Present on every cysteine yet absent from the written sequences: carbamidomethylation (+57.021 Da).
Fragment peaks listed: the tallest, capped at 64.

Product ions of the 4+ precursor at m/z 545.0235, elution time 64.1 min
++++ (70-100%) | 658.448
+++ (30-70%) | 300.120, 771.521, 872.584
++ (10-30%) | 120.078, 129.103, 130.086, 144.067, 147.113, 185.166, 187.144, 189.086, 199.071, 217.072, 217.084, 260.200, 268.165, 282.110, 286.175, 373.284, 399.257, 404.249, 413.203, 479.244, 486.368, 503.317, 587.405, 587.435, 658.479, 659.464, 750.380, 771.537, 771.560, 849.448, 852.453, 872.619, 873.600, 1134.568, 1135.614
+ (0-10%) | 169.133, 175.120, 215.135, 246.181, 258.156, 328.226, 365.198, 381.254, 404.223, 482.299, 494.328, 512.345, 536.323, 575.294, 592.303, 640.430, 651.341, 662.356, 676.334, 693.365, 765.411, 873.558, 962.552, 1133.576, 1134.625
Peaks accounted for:
129.103  y1-H2O
130.086  y1-NH3
147.113  y1
246.181  y2
365.198  b3
404.249  y4
479.244  b4
503.317  y5
575.294  b5-NH3
676.334  b6-NH3
693.365  b6
750.380  b7
765.411  y7
849.448  b8
852.453  y8
962.552  b9
Likeliest peptide: NLHNITGVLM[+15.9949]TDSDFVSAVK (prob. 99%)
Monoisotopic mass: 2176.0834 Da | Mass error: -8.5 ppm | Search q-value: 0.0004 | Residues whose order the peaks leave open: N1-H3, I5-T6, M10-D12, D14-F15, S17-A18

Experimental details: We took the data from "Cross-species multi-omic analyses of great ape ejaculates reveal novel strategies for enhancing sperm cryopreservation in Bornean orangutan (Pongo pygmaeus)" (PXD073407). Species listed for the study: Pan troglodytes and Pongo pygmaeus. Sample conditions: material: sperm cells. The protease used was trypsin. Spectrometer: Orbitrap Fusion.